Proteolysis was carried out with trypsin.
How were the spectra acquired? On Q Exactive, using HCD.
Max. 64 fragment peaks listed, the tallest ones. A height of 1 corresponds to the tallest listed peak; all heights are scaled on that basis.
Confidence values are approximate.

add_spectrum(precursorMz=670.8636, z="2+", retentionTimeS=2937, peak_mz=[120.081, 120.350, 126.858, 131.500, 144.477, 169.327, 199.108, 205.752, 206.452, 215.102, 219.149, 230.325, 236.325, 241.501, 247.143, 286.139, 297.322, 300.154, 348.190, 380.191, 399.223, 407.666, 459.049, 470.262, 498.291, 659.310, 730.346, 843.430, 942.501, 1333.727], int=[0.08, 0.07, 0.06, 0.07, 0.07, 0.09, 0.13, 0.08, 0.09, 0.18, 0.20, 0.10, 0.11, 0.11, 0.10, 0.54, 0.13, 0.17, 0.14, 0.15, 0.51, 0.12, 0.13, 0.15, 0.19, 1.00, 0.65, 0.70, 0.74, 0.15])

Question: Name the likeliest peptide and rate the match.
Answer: VDAIVIAPGDSQR (prob. 0.99)

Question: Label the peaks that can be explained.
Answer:
215.102 b2
286.139 b3
300.154 DAI internal
399.223 b4
498.291 b5
659.310 y6
730.346 y7
843.430 y8
942.501 y9

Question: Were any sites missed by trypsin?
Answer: Missed sites: 0.

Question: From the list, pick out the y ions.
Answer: y6, y7, y8 and y9.

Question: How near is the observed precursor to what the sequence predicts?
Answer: m/z calculated: 670.8621. Resulting error: +2.3 ppm.

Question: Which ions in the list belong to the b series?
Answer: b2, b3, b4 and b5.